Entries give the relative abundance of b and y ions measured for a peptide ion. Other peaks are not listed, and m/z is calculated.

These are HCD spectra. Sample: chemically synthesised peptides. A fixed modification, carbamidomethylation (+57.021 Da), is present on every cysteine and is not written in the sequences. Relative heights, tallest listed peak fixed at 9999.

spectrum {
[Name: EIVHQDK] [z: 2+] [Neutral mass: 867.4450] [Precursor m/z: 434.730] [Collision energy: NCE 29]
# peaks
147.11 [6801] y1
243.13 [2700] b2
264.13 [5000] y4++
313.67 [3000] y5++
370.21 [1899] y6++
390.20 [2300] y3
527.26 [9999] y4
626.33 [8598] y5
}

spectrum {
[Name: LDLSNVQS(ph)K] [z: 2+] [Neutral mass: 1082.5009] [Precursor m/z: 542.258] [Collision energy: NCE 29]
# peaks
229.12 [9999] b2
314.11 [1100] y2
342.20 [1000] b3
428.20 [500] y7++
442.17 [900] y3
541.24 [1899] y4
543.28 [500] b5
655.28 [2700] y5
742.31 [8100] y6
855.40 [7699] y7
970.42 [5297] y8
}

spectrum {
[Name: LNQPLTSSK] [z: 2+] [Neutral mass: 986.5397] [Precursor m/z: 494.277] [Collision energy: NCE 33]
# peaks
147.11 [600] y1
228.13 [2800] b2
234.14 [900] y2
316.68 [500] y6++
321.18 [1800] y3
356.19 [800] b3
422.22 [2800] y4
535.31 [1300] y5
632.36 [9999] y6
760.42 [800] y7
874.46 [1300] y8
}

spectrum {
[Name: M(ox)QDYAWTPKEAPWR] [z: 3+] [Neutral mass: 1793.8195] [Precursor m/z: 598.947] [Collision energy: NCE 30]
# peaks
175.12 [1600] y1
276.10 [2199] b2
391.13 [1300] b3
393.72 [1300] y6++
442.24 [7997] y7++
458.25 [2300] y3
492.77 [4699] y8++
529.29 [3401] y4
554.19 [300] b4
585.81 [2600] y9++
621.32 [3899] y10++
625.23 [800] b5
658.33 [4599] y5
702.86 [5097] y11++
760.37 [8197] y12++
786.43 [1400] y6
824.40 [1300] y13++
883.48 [9999] y7
984.53 [2099] y8
1170.61 [900] y9
}

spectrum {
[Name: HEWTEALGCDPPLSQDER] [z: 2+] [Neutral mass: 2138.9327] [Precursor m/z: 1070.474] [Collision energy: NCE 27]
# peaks
175.12 [500] y1
267.11 [1700] b2
304.16 [1100] y2
453.19 [600] b3
554.24 [300] b4
634.28 [400] y5
683.28 [800] b5
754.32 [1400] b6
844.42 [400] y7
867.40 [1300] b7
941.47 [9999] y8
1056.50 [400] y9
1084.45 [400] b9
1199.48 [5000] b10
1216.53 [500] y10
1273.55 [2099] y11
1386.63 [700] y12
1457.67 [800] y13
1506.67 [500] b13
1586.71 [400] y14
1687.76 [400] y15
1873.84 [1000] y16
}

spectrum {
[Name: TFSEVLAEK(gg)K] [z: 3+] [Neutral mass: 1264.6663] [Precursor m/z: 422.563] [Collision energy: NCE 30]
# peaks
147.11 [800] y1
249.12 [3000] b2
295.17 [200] y4++
336.16 [700] b3
389.25 [4199] y2
401.25 [200] y6++
465.20 [2600] b4
518.29 [3601] y3
564.27 [1300] b5
589.33 [9999] y4
677.35 [200] b6
702.41 [4799] y5
801.48 [2099] y6
930.53 [200] y7
}